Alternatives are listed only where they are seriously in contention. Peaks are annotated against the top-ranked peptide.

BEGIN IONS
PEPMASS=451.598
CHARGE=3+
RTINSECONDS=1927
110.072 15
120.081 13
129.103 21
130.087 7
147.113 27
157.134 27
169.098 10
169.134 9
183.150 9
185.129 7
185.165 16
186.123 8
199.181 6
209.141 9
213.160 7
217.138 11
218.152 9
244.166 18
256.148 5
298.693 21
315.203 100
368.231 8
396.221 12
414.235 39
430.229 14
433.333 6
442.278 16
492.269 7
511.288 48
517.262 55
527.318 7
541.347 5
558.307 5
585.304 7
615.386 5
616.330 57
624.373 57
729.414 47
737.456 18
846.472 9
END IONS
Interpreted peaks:
129.103 y1-H2O
130.087 y1-NH3
147.113 y1
169.098 b2-NH3
185.165 internal LV-CO
186.123 b2
213.160 internal LV
218.152 y2
256.148 b5++
315.203 y3
396.221 b4-H2O
414.235 b4
430.229 y4
511.288 b5
517.262 y5
616.330 y6
624.373 b6
729.414 y7
737.456 b7
Possible identities:
#1 GKLDPILVSDPAK (prob. 99%)
PTMs: none; Elemental formula: C61H105N15O19; Theoretical neutral mass: 1351.7711 Da; Share of listed intensity explained: 72%; Backbone bonds with an ion: 10 of 12; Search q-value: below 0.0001; Order not shown by the fragments: G1-K2, L3-D4

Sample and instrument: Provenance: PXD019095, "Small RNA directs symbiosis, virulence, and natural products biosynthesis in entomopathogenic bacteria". Sampled organism(s): Photorhabdus laumondii. Enzyme: trypsin. Source instrument: Q Exactive.